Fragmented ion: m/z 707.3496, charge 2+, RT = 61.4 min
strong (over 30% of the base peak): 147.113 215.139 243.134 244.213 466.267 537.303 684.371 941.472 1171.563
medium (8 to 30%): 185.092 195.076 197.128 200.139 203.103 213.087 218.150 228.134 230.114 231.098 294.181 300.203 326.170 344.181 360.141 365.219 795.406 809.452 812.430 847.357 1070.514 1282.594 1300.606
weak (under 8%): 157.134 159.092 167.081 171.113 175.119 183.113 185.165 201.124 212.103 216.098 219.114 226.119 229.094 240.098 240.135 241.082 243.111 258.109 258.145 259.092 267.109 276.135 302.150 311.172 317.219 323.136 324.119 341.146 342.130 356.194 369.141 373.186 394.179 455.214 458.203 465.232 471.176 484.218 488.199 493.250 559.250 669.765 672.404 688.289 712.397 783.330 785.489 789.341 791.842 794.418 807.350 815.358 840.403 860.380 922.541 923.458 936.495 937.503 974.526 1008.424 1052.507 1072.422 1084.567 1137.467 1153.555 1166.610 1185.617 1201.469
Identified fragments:
147.113  y1
294.181  y2
365.219  y3
466.267  y4
537.303  y5
684.371  y6
812.430  y7
941.472  y8
1070.514  y9
1171.563  y10
1300.606  y11
243.134  b2
344.181  b3
794.418  y7-18
795.406  y7-17
923.458  y8-18
1052.507  y9-18
1153.555  y10-18
1282.594  y11-18
326.170  b3-18
455.214  b4-18
215.139  a2
203.103  internal-ET-28
213.087  internal-ET-18
219.114  internal-FA
230.114  internal-EQ-28
231.098  internal-ET
240.098  internal-EQ-18
241.082  internal-EE-18
258.109  internal-EQ
259.092  internal-EE
276.135  internal-QF
342.130  internal-ETE-18
360.141  internal-ETE
488.199  internal-TEEQ
Proposed sequence: IETEEQFATAFK [confident, 99%]
Calculated monoisotopic mass: 1412.6824 Da
Error: +1.6 ppm
Matched intensity: 65%
Cleavages seen: 11 of 11
Residues the ladder does not order: none

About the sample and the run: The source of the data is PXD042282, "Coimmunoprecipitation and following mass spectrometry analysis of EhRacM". Organism of origin: Entamoeba histolytica HM-1:IMSS. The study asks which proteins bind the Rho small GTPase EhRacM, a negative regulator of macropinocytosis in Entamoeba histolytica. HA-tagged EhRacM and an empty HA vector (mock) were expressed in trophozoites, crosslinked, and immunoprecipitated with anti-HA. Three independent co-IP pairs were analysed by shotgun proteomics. Peptides were produced with trypsin as the protease. MS/MS acquired on Orbitrap Fusion Lumos.